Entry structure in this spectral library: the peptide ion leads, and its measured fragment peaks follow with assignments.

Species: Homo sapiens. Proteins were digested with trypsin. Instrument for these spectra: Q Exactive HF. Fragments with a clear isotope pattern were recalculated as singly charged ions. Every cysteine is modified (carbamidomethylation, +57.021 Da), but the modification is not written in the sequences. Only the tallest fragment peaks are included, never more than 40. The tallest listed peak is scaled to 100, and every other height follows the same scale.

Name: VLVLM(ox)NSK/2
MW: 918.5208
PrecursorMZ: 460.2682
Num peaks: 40
103.039 5
110.072 6
111.044 5
112.087 7
120.081 11
129.102 19 y_1-H2O
133.086 10
136.076 9
143.118 5
147.113 8 y_1
155.070 6
173.128 5
175.119 28
177.112 5
185.165 71 a_2
199.180 12
200.139 5
201.123 6
213.160 37 b_2
214.268 13
248.934 8
288.203 5
339.901 8
402.246 16
443.212 10
495.223 9 y_4
516.257 6
517.260 8
544.309 9 y_5-CH4SO
608.307 35 y_5
614.328 16
643.378 31 y_6-CH4SO
695.347 17
707.376 61 y_6
756.463 9 y_7-CH4SO
762.397 6
820.462 11 y_7
894.443 9
901.472 9
918.498 100
Estimated confidence: 99%